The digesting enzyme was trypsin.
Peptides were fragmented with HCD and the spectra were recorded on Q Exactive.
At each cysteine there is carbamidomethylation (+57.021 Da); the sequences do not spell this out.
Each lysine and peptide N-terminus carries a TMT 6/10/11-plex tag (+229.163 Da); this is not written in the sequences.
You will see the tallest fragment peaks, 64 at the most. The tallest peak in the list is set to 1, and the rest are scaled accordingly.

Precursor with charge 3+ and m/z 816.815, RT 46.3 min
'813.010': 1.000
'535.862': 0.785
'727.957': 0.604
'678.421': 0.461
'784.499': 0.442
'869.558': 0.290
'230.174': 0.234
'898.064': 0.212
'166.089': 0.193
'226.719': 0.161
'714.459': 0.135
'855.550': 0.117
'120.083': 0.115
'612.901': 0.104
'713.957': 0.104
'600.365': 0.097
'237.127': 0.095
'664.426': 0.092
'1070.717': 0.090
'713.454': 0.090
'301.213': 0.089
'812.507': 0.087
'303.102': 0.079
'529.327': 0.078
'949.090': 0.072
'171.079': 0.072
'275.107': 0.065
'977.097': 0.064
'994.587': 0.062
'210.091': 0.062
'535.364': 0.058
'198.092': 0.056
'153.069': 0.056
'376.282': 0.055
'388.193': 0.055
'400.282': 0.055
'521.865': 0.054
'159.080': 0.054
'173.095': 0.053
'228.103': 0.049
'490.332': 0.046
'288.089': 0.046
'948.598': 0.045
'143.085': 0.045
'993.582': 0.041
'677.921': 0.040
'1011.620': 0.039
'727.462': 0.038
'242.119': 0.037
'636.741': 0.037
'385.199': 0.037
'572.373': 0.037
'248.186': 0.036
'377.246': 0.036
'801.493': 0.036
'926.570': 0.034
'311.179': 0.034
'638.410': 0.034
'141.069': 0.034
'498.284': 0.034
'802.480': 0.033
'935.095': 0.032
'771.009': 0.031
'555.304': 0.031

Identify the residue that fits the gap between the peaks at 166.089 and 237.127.
That is a gap of 71.038, so it matches alanine (A) (residue mass 71.037).

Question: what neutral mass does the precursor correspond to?
2447.423 Da = 3 × (m/z − 1.00728).

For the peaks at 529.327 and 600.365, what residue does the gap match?
It works out to 71.038, which fits alanine (A) (residue mass 71.037).

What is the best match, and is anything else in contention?
  AVEAIKPGMVLGLGTGSTAAF 99%

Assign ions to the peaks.
* 166.089 = y1
* 237.127 = y2
* 301.213 = b1
* 400.282 = b2
* 529.327 = b3
* 600.365 = b4
* 713.454 = b5
* 1070.717 = b6
* 535.862 = b6^2+
* 612.901 = b8^2+
* 678.421 = b9^2+
* 727.957 = b10^2+
* 784.499 = b11^2+
* 813.010 = b12^2+
* 869.558 = b13^2+
* 898.064 = b14^2+
* 977.097 = b16^2+
* 1011.620 = b17-H2O^2+
* 572.373 = a4
* 141.069 = int GT-H2O
* 143.085 = int AA
* 159.080 = int GT
* 173.095 = int TA
* 385.199 = int PGMV
* 498.284 = int PGMVL
* 555.304 = int PGMVLG
* 120.083 = imm(F)
* 230.174 = whole tag

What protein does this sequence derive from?
Probable ribose-5-phosphate isomerase 3, chloroplastic (RPI3, Q9S726), residues 56 to 76; it is shared, with other genes numbering 1.

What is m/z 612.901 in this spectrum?
m/z 612.901 is identified as b8^2+, representing the first 8 residues (AVEAIKPG), charge 2+.